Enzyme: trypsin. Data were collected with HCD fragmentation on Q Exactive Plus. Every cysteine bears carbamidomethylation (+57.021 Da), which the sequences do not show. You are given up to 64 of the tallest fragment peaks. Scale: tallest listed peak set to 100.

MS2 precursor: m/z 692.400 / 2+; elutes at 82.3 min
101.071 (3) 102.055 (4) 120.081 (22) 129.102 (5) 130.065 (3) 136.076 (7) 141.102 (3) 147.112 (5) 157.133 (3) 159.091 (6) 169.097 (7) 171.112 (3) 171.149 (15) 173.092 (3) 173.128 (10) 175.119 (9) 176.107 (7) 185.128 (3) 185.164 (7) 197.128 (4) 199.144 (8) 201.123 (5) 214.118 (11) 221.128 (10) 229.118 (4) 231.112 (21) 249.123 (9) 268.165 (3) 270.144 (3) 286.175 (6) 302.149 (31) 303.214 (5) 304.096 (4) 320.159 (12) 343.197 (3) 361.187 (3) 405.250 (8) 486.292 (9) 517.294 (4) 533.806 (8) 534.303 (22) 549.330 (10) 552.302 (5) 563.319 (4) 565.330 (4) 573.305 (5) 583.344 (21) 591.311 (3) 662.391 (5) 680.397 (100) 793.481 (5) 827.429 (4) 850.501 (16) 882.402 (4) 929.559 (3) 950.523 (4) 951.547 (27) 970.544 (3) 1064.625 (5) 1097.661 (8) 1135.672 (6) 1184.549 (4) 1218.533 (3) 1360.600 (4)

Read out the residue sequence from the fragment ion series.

For the precursor at m/z 692.400 in charge state 2+, the neutral mass is 1382.785 Da.

y ions, from the C-terminus, starting at water plus a proton (19.018):
y1 147.112: +128.094 = K
y 486.292: +339.180 = an unread stretch
y 583.344: +97.052 = P
y 680.397: +97.053 = P
y 793.481: +113.084 = L/I
y 850.501: +57.020 = G
y 951.547: +101.046 = T
y 1064.625: +113.078 = L/I
y 1135.672: +71.047 = A
Remainder from the last y ion to MH+: 248.12 = a mass that would fit F + T

Here is the b series, read from the N-terminus and starting from a proton (1.007):
b2 249.123: +248.116 = a mass that would fit F + T
b3 320.159: +71.036 = A
b 591.311: +271.152 = an unread stretch

Combined: <gap 248.116>ALTGLPP<gap 339.180>K. These steps give only the mass of each gap. L is written for L/I.

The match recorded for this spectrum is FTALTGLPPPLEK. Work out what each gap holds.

Gap 248.116 -> FT (248.116)
Gap 339.180 -> PLE (339.179)
Its calculated mass is 1382.781 Da, and the precursor gives 1382.785.

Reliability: 99%
Fragment annotation: {"147.112": "y1", "486.292": "y4", "583.344": "y5", "680.397": "y6", "793.481": "y7", "850.501": "y8", "951.547": "y9", "1064.625": "y10", "1135.672": "y11", "249.123": "b2", "320.159": "b3", "591.311": "b6", "129.102": "y1-H2O", "565.330": "y5-H2O", "662.391": "y6-H2O", "231.112": "b2-H2O", "302.149": "b3-H2O", "573.305": "b6-H2O", "221.128": "a2", "563.319": "a6", "157.133": "int. AL-CO", "171.112": "int. GL", "173.092": "int. TA", "185.128": "int. AL", "268.165": "int. GLP", "286.175": "int. TAL", "343.197": "int. ALTG", "405.250": "int. LPPP", "102.055": "imm. E", "120.081": "imm. F"}